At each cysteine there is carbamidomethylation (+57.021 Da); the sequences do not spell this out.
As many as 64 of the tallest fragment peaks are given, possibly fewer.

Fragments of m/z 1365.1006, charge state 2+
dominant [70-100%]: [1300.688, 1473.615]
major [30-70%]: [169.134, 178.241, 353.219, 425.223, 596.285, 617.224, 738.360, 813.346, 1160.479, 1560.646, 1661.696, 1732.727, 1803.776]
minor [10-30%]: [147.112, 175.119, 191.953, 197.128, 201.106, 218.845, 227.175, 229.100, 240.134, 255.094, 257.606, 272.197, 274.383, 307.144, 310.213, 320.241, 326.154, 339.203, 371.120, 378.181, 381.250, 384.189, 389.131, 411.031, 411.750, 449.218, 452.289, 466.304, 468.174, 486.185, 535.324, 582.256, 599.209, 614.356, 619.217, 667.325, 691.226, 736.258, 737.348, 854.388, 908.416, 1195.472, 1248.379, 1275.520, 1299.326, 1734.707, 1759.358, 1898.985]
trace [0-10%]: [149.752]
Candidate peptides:
1) N[+0.9840]GESPMPVIAATSPTDCFDAAFAACK, probability 0.98
Molecular formula: C116H177N29O41S3 | Calculated mass: 2728.1819 Da | Backbone bonds with an ion: 18 of 25 | Neutral mass: 2728.187 Da
Ion assignments: 147.112 = y_1, 169.134 = internal-PV-28, 197.128 = internal-PV, 201.106 = internal-PM-28, 229.100 = internal-PM, 307.144 = y_2, 310.213 = internal-PVI, 326.154 = internal-PMP, 371.120 = b_4-18, 378.181 = y_3, 381.250 = internal-PVIA, 389.131 = b_4, 425.223 = internal-PMPV, 449.218 = y_4, 452.289 = internal-PVIAA, 468.174 = b_5-18, 486.185 = b_5, 596.285 = y_5, 599.209 = b_6-18, 617.224 = b_6, 667.325 = y_6, 736.258 = internal-PTDCFD, 738.360 = y_7, 813.346 = b_8, 908.416 = b_9-18, 1160.479 = y_10, 1275.520 = y_11, 1473.615 = y_13, 1560.646 = y_14, 1661.696 = y_15, 1732.727 = y_16, 1803.776 = y_17

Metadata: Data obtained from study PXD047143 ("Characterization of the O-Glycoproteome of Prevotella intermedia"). The sample material stems from Prevotella intermedia ATCC 25611 = DSM 20706. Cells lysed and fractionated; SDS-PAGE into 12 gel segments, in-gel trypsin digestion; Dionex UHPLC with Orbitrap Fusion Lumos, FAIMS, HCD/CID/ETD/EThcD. Experimental condition: strain: ATCC 25611. Digest: trypsin. The fragmentation method was HCD, and the measurements were made on Orbitrap Fusion Lumos.